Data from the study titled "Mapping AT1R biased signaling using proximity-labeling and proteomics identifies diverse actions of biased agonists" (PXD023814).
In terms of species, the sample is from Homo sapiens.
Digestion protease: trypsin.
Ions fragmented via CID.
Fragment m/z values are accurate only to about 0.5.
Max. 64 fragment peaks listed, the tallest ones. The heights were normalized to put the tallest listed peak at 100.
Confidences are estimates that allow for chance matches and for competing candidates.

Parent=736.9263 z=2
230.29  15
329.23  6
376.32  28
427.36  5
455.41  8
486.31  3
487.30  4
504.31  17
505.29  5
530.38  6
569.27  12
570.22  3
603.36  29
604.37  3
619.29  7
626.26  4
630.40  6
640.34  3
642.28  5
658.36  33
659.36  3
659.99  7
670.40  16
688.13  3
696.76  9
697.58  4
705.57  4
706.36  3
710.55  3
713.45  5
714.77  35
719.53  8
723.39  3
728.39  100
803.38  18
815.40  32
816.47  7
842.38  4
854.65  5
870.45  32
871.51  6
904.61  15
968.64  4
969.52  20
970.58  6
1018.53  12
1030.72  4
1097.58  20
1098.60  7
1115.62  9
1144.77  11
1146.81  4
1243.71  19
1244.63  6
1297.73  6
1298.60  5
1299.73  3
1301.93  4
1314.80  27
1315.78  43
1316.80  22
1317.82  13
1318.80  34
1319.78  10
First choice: (tmt)-VNSQPVNEK(tmt) 0.95
Calculated monoisotopic mass: 1471.8400 Da
Precursor mass error: -1.4 ppm
Bond coverage: 6 of 8
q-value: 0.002
Protein: Protein cordon-bleu (COBL, O75128)
Protein positions: 666-674
Organism: Homo sapiens
Precursor neutral mass: 1471.838 Da
Residues the ladder does not order: N2-S3, P5-V6
What each peak is: y1 +K(tmt) at 376.32 | y2 +E at 505.29 | y3 +N at 619.29 | y5 +PV at 815.40 | y8 +NSQ at 1144.77 | b1 +(tmt)-V at 329.23 | b3 +NS at 530.38 | b4 +Q at 658.36 | b7 +PVN at 968.64 | b8 +E at 1097.58 | y2-H2O at 487.30 | b4-H2O at 640.34 | a4 at 630.40 | precursor-H2O 2+ at 728.39 | b4 isotope at 659.36 | y5 isotope at 816.47 | b8 isotope at 1098.60